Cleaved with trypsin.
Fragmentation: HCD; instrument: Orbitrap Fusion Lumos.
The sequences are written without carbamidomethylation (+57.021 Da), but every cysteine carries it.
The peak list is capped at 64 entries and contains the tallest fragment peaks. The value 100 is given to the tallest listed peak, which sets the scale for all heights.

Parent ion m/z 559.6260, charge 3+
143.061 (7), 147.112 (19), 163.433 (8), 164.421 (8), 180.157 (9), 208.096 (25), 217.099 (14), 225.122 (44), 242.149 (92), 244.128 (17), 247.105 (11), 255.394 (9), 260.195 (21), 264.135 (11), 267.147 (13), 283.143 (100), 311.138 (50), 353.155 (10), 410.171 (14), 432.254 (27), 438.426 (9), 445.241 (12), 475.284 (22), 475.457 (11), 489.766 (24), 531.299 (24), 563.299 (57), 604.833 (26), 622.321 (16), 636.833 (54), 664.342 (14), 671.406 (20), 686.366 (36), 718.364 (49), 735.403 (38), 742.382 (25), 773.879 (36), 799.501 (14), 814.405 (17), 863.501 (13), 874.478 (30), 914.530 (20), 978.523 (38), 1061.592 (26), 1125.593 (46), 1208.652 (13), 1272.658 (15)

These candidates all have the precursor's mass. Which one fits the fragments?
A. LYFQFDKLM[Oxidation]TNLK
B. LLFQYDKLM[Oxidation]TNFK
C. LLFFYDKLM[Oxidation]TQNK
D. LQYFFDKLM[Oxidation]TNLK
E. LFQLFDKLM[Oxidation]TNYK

LQYFFDKLM[Oxidation]TNLK, option D. Match counts for b and y ions: 11 for A, 1 for B, 1 for C, 15 for D and 1 for E.

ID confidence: 0.99
Fragment annotation:
y1	147.11
y2	260.20
y4	475.28
y5	622.32
y6	735.40
y7	863.50
y7(2+)	432.25
y8	978.52
y8(2+)	489.77
y9	1125.59
y9(2+)	563.30
y10	1272.66
y10(2+)	636.83
y11(2+)	718.36
b2	242.15
y6-CH4SO	671.41
y7-CH4SO	799.50
y8-CH4SO	914.53
y9-CH4SO	1061.59
y9-CH4SO(2+)	531.30
y10-CH4SO(2+)	604.83
y11-CH4SO(2+)	686.37
y12-NH3(2+)	773.88
b2-NH3	225.12
internal DK	244.13
internal YF-CO	283.14
internal YF	311.14
internal FFD	410.17